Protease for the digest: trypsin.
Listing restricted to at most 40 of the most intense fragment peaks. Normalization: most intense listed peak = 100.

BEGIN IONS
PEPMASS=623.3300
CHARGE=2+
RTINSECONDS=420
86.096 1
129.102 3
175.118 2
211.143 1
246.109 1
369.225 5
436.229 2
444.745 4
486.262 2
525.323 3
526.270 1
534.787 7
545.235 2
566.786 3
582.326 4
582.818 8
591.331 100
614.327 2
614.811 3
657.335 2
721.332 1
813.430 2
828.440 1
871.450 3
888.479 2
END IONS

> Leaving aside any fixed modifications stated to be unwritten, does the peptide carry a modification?
Affirmative: oxidation on M3.

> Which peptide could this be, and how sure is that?
- LPM(+15.99)PHERPPR (99%)

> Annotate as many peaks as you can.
{"L/I immonium": 86.096, "y1": 175.118, "b2": 211.143, "y3": 369.225, "y7-NH3²⁺": 436.229, "y7²⁺": 444.745, "y4": 525.323, "y9-CH4SO²⁺": 534.787, "y9²⁺": 566.786, "p-CH4SO²⁺": 591.331, "p-H2O²⁺": 614.327, "p-NH3²⁺": 614.811, "b6-CH4SO": 657.335, "b6": 721.332, "b7-CH4SO": 813.430, "y7-NH3": 871.450, "y7": 888.479}

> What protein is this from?
Translation machinery-associated protein 20 (SMACR_03761, A0A8S8ZH57), residues 125 to 134.

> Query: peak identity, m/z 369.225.
m/z 369.225 represents y3, namely the last 3 residues (PPR), charge 1+.